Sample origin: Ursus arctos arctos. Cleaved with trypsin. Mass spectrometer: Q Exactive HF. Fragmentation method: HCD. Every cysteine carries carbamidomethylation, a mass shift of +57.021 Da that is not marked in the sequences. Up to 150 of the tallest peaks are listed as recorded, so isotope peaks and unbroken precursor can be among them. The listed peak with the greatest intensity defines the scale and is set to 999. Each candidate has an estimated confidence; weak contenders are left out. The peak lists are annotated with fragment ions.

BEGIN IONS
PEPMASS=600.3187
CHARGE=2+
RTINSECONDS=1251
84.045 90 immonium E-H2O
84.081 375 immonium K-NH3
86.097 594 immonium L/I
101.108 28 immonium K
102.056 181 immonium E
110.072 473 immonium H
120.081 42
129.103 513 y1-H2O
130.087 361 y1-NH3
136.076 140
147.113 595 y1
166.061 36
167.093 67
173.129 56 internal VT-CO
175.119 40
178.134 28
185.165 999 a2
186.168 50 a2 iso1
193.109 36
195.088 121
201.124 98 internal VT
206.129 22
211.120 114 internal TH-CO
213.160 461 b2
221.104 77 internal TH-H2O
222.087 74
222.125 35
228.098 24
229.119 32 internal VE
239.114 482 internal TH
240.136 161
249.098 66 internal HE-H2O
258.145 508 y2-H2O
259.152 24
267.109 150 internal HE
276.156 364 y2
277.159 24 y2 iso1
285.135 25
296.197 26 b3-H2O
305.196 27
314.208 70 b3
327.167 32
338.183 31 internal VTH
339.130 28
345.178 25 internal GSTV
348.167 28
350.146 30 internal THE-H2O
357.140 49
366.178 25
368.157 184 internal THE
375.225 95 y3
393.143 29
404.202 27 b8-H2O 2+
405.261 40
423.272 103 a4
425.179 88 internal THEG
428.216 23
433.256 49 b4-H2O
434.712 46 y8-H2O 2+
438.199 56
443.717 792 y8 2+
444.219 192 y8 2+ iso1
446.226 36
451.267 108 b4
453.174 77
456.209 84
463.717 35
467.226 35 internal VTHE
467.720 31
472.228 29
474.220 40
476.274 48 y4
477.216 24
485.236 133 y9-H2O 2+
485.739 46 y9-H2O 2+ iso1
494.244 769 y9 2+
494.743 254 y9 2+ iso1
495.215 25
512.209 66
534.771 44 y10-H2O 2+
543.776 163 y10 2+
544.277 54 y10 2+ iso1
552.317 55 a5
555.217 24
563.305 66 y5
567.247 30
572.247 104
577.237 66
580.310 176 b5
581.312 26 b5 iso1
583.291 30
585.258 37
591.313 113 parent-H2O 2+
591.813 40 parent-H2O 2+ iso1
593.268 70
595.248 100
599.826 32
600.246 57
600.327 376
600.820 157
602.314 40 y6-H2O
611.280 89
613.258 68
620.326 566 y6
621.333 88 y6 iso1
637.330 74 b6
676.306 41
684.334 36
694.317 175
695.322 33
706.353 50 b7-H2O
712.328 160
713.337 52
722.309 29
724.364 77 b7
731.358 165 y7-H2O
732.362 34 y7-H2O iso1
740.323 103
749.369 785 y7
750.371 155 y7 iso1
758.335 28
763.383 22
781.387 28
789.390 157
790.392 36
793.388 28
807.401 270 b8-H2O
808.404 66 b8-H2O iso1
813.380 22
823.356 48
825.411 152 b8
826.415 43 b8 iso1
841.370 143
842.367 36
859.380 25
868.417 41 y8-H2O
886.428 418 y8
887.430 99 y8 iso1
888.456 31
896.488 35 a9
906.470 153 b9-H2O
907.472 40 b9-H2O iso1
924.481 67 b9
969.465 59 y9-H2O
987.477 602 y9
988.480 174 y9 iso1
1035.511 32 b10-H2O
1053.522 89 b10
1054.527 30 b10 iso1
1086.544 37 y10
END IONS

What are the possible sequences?
LVTHEGSTVEK
Probability: 99%
Not ruled out: none